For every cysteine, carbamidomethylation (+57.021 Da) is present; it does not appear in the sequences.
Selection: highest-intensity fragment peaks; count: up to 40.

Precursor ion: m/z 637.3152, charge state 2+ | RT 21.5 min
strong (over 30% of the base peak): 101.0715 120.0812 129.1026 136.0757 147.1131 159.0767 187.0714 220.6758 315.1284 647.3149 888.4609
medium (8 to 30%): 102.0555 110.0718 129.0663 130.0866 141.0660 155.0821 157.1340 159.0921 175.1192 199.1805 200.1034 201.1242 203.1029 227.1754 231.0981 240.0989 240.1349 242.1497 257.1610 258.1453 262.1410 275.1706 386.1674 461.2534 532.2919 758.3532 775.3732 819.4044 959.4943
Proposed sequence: GEQALQDAWQK
Confidence: firm
Other candidates: none
Mods: none
Precursor error: +4.7 ppm
Matched intensity: 66%
Backbone bonds with an ion: 9 of 10
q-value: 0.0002
Explained peaks: 147.1131 is y1; 275.1706 is y2; 461.2534 is y3; 532.2919 is y4; 647.3149 is y5; 775.3732 is y6; 888.4609 is y7; 959.4943 is y8; 187.0714 is b2; 315.1284 is b3; 386.1674 is b4; 129.1026 is y1-H2O; 130.0866 is y1-NH3; 257.1610 is y2-H2O; 258.1453 is y2-NH3; 758.3532 is y6-NH3; 159.0767 is a2; 200.1034 is internal QA; 242.1497 is internal LQ; 101.0715 is immonium Q; 102.0555 is immonium E; 159.0921 is immonium W

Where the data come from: Peptides were produced with trypsin as the protease. Spectra were recorded on Q Exactive HF using HCD fragmentation.